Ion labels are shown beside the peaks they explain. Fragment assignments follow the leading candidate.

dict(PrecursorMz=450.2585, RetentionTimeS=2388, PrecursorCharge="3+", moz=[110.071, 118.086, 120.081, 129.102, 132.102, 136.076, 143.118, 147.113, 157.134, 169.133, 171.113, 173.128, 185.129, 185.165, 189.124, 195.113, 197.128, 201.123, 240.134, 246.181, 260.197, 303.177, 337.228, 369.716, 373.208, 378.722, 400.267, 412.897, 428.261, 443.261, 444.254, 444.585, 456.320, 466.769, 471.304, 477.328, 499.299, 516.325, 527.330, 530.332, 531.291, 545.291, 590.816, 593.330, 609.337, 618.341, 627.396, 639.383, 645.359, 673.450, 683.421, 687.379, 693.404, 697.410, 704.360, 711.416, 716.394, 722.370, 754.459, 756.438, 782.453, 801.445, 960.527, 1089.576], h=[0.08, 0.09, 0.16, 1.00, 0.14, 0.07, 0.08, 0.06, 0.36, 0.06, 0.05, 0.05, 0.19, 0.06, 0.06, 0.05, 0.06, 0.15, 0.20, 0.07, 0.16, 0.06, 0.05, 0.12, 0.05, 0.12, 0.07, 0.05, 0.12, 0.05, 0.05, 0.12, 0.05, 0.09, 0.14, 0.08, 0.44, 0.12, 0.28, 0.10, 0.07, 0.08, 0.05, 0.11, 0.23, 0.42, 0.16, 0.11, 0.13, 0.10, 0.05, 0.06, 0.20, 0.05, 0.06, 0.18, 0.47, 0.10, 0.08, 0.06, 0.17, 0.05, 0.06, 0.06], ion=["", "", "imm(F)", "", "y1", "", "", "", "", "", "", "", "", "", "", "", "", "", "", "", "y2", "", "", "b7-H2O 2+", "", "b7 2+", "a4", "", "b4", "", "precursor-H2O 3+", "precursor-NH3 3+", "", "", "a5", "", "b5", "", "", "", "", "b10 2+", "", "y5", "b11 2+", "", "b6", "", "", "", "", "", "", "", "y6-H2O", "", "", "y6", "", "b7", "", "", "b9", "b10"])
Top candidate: ARSIAKEGFEKI
Posterior probability: 0.99
Theoretical neutral mass: 1347.7510 Da | Precursor mass error: +1.9 ppm | Explained intensity: 30% | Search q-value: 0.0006 | Protein: 60 kDa heat shock protein, mitochondrial (HSPD1, P10809) | Measured neutral mass: 1347.754 Da | Order taken from the database: A1-I4, G8-F9

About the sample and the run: Taxonomy: Homo sapiens. Recorded for this sample: extract: HLA-I bound peptides (immunoprecipitation). Prep note: protease digestion skipped. For these measurements the instrument was Orbitrap Fusion Lumos and fragmentation was done by HCD.